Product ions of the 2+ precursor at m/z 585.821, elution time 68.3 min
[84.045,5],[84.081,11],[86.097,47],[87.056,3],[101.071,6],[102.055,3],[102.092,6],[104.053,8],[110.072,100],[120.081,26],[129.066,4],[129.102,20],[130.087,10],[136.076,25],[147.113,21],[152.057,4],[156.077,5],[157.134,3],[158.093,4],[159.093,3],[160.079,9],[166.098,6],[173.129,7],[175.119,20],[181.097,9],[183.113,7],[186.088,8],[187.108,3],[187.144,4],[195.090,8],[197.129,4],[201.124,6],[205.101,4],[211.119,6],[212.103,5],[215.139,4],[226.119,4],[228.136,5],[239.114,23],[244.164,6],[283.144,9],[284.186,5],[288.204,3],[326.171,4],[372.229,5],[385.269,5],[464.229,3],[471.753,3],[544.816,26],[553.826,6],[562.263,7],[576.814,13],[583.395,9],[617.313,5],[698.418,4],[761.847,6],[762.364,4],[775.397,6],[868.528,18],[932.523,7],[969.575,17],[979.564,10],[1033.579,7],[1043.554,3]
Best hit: HTGIDM(+15.99)VIIR (confidence 0.90)
PTMs: oxidation on M6 | Explained intensity: 44% | Bond coverage: 4 of 9 | Residues the ladder does not order: G3-I8
Fragment annotation:
ion	m/z
y1	175.119
y2	288.204
y8	932.523
y9	1033.579
b2	239.114
y1-NH3	158.093
y5-CH4SO	583.395
y6-CH4SO	698.418
y8-CH4SO	868.528
y9-CH4SO	969.575
a2	211.119
prec-H2O(2+)	576.814
immonium L/I	86.097
immonium M	104.053
immonium H	110.072

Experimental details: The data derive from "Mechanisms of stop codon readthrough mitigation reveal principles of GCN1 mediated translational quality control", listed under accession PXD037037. Organisms in this study: Caenorhabditis elegans and Homo sapiens. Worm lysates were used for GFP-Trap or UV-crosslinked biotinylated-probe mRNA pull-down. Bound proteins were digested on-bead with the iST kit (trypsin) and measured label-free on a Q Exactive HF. Digested with trypsin. Fragment spectra were generated by HCD and measured on Q Exactive HF.